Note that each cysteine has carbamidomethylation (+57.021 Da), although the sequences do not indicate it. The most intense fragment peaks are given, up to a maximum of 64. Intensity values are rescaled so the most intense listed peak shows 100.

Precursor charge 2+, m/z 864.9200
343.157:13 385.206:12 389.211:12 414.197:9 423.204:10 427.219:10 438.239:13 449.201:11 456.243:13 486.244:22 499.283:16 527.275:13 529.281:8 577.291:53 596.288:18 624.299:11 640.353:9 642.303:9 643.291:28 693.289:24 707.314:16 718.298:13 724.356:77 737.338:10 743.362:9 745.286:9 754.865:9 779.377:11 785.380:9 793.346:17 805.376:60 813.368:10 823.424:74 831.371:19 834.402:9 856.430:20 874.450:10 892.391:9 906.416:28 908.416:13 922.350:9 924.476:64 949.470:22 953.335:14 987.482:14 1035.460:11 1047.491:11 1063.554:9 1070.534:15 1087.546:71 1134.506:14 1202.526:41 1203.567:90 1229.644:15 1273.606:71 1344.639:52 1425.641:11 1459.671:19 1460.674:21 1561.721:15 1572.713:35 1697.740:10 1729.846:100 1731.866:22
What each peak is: 389.211 [y(3) +NQK] | 577.291 [y(5) +ST] | 724.356 [y(6) +F] | 823.424 [y(7) +V] | 924.476 [y(8) +T] | 1087.546 [y(9) +Y] | 1273.606 [y(11) +AD] | 1344.639 [y(12) +A] | 1459.671 [y(13) +D] | 385.206 [b(4)] | 456.243 [b(5) +A] | 527.275 [b(6) +A] | 642.303 [b(7) +D] | 805.376 [b(8) +Y] | 906.416 [b(9) +T] | 1070.534 [y(9)-NH3] | 438.239 [b(5)-H2O] | 624.299 [b(7)-H2O] | 987.482 [b(10)-H2O] | 499.283 [a(6)] | 1460.674 [y(13) M+1]
Leading candidate: GVIDAADYTVFSTNQK
Reliability: confident, 99%
Runners-up: none close
Mods: none | Molecular formula: C76H117N19O27 | Theoretical neutral mass: 1727.8366 Da | Error: -6.5 ppm | Explained intensity: 48% | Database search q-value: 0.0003 | Residues whose order the peaks leave open: G1-I3, S12-T13, N14-K16

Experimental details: Proteins were proteolysed with trypsin. Spectra were acquired on timsTOF Pro.